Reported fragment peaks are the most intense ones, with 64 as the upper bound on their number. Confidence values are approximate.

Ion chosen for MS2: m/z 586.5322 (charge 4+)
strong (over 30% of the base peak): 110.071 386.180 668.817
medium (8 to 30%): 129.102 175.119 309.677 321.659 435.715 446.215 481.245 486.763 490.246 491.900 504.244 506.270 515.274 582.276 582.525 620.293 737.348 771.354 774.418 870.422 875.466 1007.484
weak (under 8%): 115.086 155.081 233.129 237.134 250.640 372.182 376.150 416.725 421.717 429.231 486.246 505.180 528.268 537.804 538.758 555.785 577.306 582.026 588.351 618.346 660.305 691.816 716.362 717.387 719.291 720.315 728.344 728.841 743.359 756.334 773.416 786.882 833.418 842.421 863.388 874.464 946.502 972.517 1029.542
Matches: {"RFSHNEVHPYDEVDWTRR": "99%"}
Formula: C103H147N33O31 | Monoisotopic mass: 2342.0941 Da | Precursor error: +2.4 ppm | Matched intensity: 73% | Bond coverage: 11 of 17 | Protein: Vitamin B12-dependent ribonucleotide reductase (Amuc_1970, B2UNR7) | Protein positions: 35-52 | Neutral mass: 2342.100 Da | Residues whose order the peaks leave open: R1-H4, V13-D14, W15-R17
Ions assigned: 110.07: immonium H | 175.12: y1 | 237.13: int. VH | 309.68: y4++ | 321.66: b5++ | 376.15: int. PYD | 386.18: b6++ | 416.73: y6++ | 435.72: b7++ | 446.22: y10+++ | 481.25: y7++ | 491.90: y11+++ | 504.24: b8++ | 528.27: b4 | 538.76: y8++ | 582.03: precursor-H2O++++ | 582.28: precursor-NH3++++ | 582.53: precursor-NH3++++ isotope | 618.35: y4 | 620.29: y9++ | 660.31: y10-NH3++ | 668.82: y10++ | 691.82: b11++ | 719.29: int. PYDEVD | 728.34: y11-H2O++ | 728.84: y11-NH3++ | 737.35: y11++ | 743.36: a6 | 756.33: b12++ | 771.35: b6 | 786.88: y12++ | 842.42: a7 | 863.39: b14++ | 870.42: b7 | 1007.48: b8

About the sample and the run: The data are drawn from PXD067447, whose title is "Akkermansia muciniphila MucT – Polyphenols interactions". The sample material stems from Akkermansia muciniphila ATCC BAA-835. Sample details: strain: MucT (ATCC BAA-835); material: cells; medium: basal medium; treatment: vehicle control; time: 21 h. The protease used was trypsin. MS/MS on Orbitrap Exploris 480, fragmentation by HCD.